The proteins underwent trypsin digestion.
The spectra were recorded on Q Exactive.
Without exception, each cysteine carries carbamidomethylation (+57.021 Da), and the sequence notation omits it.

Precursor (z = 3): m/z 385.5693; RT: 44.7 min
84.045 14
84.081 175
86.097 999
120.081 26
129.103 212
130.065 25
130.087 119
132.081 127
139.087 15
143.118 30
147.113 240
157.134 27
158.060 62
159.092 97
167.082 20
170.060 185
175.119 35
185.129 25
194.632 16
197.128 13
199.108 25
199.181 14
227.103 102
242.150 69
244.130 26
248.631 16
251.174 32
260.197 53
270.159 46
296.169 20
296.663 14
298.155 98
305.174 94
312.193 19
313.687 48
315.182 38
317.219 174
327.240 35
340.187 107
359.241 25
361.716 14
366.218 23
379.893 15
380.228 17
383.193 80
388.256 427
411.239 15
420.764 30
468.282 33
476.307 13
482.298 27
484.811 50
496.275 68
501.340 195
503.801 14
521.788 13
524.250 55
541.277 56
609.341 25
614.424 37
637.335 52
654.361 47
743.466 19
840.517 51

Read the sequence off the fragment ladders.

Precursor m/z 385.5693, charge 3+, neutral mass 1153.686 Da.

y series (read from the C-terminus; start 19.018, water plus a proton):
y1 147.113: +128.095 = K
y2 260.197: +113.084 = L/I
y3 317.219: +57.022 = G
y4 388.256: +71.037 = A
y5 501.340: +113.084 = L/I
y6 614.424: +113.084 = L/I
y7 743.466: +129.042 = E
y8 840.517: +97.051 = P
Last y ion to whole peptide (MH+): 314.18 = tentatively K + W, order unknown

b series (read from the N-terminus; start 1.007, a proton):
b2 315.182: +314.175 = tentatively K + W, order unknown
b4 541.277: +226.095 = tentatively E + P, order unknown
b5 654.361: +113.084 = L/I

These steps get as far as [314.175 Da]PELLAGLK, leaving the gaps open. Mass does not tell L from I, so L stands for either.

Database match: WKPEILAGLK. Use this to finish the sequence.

314.175 Da is WK, whose residues add up to 314.174.
Its calculated mass is 1153.686 Da, and the precursor gives 1153.686.

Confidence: confident
Matched peaks: 86.10 = imm. L/I, 388.26 = y4, 147.11 = y1, 129.10 = y1-H2O, 501.34 = y5, 84.08 = imm. K-NH3, 317.22 = y3, 130.09 = y1-NH3, 340.19 = internal PEI, 227.10 = internal PE, 298.16 = b2-NH3, 159.09 = imm. W, 242.15 = internal LAG, 541.28 = b4, 524.25 = b4-NH3, 260.20 = y2, 637.34 = b5-NH3, 840.52 = y8, 484.81 = y9 2+, 654.36 = b5, 315.18 = b2, 614.42 = y6, 468.28 = internal KPEI, 251.17 = y5 2+, 420.76 = y8 2+, 157.13 = internal LA-CO, 199.11 = internal PE-CO, 185.13 = internal LA, 743.47 = y7, 380.23 = precursor-NH3 3+ M+1, 194.63 = y4 2+, 379.89 = precursor-NH3 3+, 84.05 = imm. E-H2O